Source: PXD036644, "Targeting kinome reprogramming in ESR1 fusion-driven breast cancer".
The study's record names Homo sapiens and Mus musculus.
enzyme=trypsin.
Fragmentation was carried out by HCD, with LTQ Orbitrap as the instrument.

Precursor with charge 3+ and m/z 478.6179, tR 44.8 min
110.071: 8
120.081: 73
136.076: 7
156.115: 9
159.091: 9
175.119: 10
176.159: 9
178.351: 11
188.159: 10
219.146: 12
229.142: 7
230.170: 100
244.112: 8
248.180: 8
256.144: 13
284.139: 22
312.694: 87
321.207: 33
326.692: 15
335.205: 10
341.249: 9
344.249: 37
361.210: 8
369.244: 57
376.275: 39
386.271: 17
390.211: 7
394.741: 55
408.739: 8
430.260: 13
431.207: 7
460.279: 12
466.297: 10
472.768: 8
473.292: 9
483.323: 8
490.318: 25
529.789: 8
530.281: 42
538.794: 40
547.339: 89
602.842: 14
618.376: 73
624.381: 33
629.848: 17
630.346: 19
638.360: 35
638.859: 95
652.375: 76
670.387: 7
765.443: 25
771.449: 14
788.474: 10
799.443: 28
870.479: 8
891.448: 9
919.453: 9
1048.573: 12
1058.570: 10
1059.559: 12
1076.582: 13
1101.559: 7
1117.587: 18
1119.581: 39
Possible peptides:
* (tmt)-RPWFAGNK(tmt)	99%
Calculated mass: 1432.8345 Da; Mass error: -1.8 ppm; Share of listed intensity explained: 43%; Bond coverage: 7 of 7; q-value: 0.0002; Protein: Glutathione S-transferase Mu 1 (GSTM1, P09488); Protein's organism: Homo sapiens; Precursor neutral mass: 1432.832 Da
Matched peaks: 120.081 immonium F | 159.091 immonium W | 230.170 intact tag | 326.692 b3-NH3 2+ | 335.205 b3 2+ | 376.275 y1 | 386.271 b1 | 408.739 b4 2+ | 431.207 int(PWF) | 466.297 b2-NH3 | 472.768 b6 2+ | 473.292 y2-NH3 | 483.323 b2 | 490.318 y2 | 529.789 b7 2+ | 547.339 y3 | 618.376 y4 | 652.375 b3-NH3 | 765.443 y5 | 799.443 b4-NH3 | 870.479 b5-NH3 | 1048.573 y7 | 1058.570 b7